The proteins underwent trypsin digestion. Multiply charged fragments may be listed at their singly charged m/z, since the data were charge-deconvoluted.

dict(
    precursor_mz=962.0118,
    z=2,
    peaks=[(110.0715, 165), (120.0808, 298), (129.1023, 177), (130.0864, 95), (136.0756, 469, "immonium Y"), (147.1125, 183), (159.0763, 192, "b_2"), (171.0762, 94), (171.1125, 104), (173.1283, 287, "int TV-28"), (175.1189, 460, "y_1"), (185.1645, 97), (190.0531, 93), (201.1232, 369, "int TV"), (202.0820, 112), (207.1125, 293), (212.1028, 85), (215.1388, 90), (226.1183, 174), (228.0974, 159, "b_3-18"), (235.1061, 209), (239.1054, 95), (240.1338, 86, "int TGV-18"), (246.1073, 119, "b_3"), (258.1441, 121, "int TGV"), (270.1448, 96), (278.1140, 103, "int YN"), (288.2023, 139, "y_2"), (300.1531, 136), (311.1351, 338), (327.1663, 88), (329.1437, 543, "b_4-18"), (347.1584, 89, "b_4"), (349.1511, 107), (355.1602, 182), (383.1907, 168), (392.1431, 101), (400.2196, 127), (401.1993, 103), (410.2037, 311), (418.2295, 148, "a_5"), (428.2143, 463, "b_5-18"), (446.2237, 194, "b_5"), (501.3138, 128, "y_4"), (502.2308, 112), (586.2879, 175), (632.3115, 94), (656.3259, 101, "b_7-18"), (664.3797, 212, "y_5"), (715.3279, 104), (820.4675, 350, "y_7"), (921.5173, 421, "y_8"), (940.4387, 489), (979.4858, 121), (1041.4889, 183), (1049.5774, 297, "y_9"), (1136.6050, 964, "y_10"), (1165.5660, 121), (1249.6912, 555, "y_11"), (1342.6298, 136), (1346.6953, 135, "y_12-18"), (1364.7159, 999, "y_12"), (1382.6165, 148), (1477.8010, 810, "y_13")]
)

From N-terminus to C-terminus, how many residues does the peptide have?
Its length is 18 residues.

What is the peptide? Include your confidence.
1. TGSTVIDLSQTGVYNVIR: 99%

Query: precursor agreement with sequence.
The error is -1.0 ppm, given a calculated m/z of 962.0127.

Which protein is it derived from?
Threonylcarbamoyl-AMP synthase (LOC118274667, A0A9R0DCK8, Spodoptera frugiperda), residues 207 to 224; it is shared, with other genes numbering 1.

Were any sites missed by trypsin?
Missed cleavages: none.